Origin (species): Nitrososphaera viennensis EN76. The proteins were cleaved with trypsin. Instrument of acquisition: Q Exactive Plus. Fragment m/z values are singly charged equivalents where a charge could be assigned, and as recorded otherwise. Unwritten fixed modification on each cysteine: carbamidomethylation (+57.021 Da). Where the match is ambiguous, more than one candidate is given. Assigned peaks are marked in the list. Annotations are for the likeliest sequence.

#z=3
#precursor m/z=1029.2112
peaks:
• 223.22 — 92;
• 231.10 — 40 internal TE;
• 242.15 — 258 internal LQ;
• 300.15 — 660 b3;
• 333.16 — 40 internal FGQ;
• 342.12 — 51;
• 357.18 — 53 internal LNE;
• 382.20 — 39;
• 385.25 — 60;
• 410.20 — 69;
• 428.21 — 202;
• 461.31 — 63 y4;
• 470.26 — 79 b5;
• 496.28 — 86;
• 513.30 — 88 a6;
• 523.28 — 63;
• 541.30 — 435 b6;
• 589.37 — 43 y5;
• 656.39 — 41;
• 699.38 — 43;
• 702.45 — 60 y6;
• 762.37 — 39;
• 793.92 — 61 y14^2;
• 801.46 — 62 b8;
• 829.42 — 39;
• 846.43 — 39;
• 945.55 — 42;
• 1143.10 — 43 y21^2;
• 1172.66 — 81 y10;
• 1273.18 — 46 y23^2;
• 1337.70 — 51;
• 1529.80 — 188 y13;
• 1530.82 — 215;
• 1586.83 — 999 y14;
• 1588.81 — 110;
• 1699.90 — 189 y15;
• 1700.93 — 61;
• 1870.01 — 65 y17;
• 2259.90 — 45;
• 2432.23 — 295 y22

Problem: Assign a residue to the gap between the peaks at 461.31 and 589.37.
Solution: Subtraction gives 128.06, which matches the residue mass of glutamine (Q) (128.06).

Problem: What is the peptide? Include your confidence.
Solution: ADIIGAIFGQTEGLLGPEMNLNELQKVSK (99%)

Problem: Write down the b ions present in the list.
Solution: b3, b5, b6 and b8.